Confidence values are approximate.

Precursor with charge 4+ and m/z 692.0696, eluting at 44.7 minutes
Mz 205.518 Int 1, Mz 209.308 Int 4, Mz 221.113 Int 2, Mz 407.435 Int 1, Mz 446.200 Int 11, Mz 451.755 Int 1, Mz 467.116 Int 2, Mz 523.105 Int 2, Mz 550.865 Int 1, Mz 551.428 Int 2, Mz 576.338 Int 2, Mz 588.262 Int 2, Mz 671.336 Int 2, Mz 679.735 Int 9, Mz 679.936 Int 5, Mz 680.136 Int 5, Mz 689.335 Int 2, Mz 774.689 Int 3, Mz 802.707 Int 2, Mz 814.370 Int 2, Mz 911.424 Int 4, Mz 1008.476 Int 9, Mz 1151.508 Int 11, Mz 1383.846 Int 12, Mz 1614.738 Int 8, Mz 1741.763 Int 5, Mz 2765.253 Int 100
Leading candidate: SSRDYPSSRDTRDYAPPPRDYTY
Posterior probability: 60%
Annotated peaks:
Mz 205.518 Int 1 <none>, Mz 209.308 Int 4 <none>, Mz 221.113 Int 2 <none>, Mz 407.435 Int 1 <none>, Mz 446.200 Int 11 <b4>, Mz 451.755 Int 1 <none>, Mz 467.116 Int 2 <none>, Mz 523.105 Int 2 <none>, Mz 550.865 Int 1 <none>, Mz 551.428 Int 2 <none>, Mz 576.338 Int 2 <none>, Mz 588.262 Int 2 <none>, Mz 671.336 Int 2 <none>, Mz 679.735 Int 9 <none>, Mz 679.936 Int 5 <none>, Mz 680.136 Int 5 <none>, Mz 689.335 Int 2 <none>, Mz 774.689 Int 3 <none>, Mz 802.707 Int 2 <none>, Mz 814.370 Int 2 <y6>, Mz 911.424 Int 4 <y7>, Mz 1008.476 Int 9 <y8>, Mz 1151.508 Int 11 <b10>, Mz 1383.846 Int 12 <none>, Mz 1614.738 Int 8 <y13>, Mz 1741.763 Int 5 <none>, Mz 2765.253 Int 100 <parent>

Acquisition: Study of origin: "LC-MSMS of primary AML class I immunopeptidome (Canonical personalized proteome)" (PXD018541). Source species: Homo sapiens. Sample conditions: material: leukemic blasts; clinical group: acute myeloid leukemia; extract: MHC class I peptides. These are peptides measured without any protease digest. Instrument for these spectra: Q Exactive HF.